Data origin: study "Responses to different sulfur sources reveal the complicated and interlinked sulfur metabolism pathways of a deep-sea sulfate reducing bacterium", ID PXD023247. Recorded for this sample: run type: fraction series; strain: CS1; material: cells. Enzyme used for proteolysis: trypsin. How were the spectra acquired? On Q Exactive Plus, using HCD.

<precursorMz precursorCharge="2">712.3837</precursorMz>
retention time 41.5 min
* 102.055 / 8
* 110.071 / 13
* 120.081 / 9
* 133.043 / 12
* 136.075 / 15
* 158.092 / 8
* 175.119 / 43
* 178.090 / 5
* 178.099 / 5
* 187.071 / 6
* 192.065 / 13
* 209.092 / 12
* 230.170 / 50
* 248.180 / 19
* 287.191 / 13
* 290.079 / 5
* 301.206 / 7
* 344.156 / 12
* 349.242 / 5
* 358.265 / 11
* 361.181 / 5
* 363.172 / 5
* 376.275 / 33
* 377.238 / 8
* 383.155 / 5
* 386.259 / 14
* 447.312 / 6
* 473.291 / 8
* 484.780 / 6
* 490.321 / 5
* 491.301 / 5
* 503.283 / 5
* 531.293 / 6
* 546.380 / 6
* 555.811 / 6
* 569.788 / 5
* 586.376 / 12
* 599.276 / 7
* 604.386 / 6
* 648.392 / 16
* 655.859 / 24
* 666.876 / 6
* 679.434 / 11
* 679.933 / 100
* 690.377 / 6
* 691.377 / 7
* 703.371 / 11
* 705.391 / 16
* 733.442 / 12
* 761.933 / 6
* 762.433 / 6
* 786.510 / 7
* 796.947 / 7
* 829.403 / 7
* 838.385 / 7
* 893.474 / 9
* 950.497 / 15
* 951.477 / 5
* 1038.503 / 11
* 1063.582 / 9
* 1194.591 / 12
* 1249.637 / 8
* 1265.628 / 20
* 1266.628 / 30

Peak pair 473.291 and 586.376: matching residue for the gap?
Difference 113.085, in line with leucine or isoleucine (L/I) (residue mass 113.084).

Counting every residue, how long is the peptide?
Residue count: 11.

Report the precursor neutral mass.
First m/z − 1.00728, then × 2: 1422.753 Da.

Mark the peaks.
[(175.12, "y1 +R"), (361.18, "y3 +GE"), (531.29, "y5 +GI"), (838.39, "y7 +FC(cam)"), (951.48, "y8 +L"), (1038.50, "y9 +S"), (287.19, "b1 +(tmt)-G"), (386.26, "b2 +V"), (473.29, "b3 +S"), (586.38, "b4 +L"), (733.44, "b5 +F"), (893.47, "b6 +C(cam)"), (950.50, "b7 +G"), (1063.58, "b8 +I"), (1249.64, "b10 +GE"), (158.09, "y1-NH3"), (344.16, "y3-NH3"), (358.27, "a2"), (703.37, "parent-H2O^2"), (102.06, "imm. E"), (120.08, "imm. F"), (133.04, "imm. C(cam)"), (230.17, "whole tag")]

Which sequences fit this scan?
(tmt)-GVSLFC(cam)GIGER, 99%

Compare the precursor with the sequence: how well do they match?
That is an error of +2.5 ppm, since the calculated m/z is 712.3819.

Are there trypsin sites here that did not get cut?
Missed cleavages: none.

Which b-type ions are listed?
b1, b2, b3, b4, b5, b6, b7, b8 and b10.

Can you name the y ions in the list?
y1, y3, y5, y7, y8 and y9.